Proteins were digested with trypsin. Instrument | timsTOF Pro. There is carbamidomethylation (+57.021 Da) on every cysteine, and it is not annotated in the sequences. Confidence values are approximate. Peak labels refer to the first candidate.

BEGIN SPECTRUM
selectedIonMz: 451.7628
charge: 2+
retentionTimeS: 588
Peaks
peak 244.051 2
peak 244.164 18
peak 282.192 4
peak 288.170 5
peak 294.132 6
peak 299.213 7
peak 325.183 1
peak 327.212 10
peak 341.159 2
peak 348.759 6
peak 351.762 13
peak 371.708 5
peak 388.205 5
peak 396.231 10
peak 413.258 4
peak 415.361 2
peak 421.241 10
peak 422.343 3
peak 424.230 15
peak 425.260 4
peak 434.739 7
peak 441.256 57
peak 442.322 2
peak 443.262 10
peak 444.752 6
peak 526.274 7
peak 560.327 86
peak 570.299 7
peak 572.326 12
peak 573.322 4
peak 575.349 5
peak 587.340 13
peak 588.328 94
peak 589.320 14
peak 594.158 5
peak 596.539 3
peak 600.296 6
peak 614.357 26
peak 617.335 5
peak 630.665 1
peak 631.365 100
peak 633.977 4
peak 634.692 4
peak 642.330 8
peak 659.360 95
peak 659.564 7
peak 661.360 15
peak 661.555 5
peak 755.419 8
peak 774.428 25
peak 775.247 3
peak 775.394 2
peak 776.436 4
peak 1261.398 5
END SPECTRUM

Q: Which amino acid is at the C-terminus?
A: Lysine, written K.

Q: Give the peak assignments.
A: 244.164 y2, 327.212 b3, 441.256 b4, 588.328 b5, 659.360 b6, 424.230 b4-NH3, 642.330 b6-NH3, 413.258 a4, 560.327 a5, 631.365 a6

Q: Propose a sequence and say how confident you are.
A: RAVNFAPK (strong, 85%); alternatively other (very weak, 15%)